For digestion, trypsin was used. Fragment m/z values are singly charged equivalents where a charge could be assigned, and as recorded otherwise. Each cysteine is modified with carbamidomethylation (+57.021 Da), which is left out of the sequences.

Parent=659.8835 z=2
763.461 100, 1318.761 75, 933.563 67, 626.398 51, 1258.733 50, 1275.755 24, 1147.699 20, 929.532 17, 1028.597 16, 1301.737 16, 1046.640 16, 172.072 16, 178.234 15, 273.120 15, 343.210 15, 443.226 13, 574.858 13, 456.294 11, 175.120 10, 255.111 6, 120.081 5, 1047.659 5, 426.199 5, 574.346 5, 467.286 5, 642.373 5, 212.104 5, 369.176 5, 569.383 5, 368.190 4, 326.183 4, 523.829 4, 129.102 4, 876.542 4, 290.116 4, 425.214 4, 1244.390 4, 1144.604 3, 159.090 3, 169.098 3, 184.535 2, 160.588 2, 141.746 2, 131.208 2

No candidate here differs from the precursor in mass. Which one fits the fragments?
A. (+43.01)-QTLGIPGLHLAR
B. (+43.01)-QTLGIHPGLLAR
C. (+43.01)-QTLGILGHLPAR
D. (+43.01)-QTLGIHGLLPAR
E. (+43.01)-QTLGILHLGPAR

Candidate D, (+43.01)-QTLGIHGLLPAR.

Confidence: highly likely, 85%
Peak identities:
169.098 PA internal
172.072 b1
175.120 y1
255.111 b2-18
273.120 b2
326.183 y3-17
343.210 y3
368.190 b3-18
369.176 b3-17
425.214 b4-18
426.199 b4-17
443.226 b4
456.294 y4
467.286 y9^2
523.829 y10^2
569.383 y5
574.346 y11^2
626.398 y6
763.461 y7
876.542 y8
933.563 y9
1046.640 y10
1147.699 y11
1318.761 precursor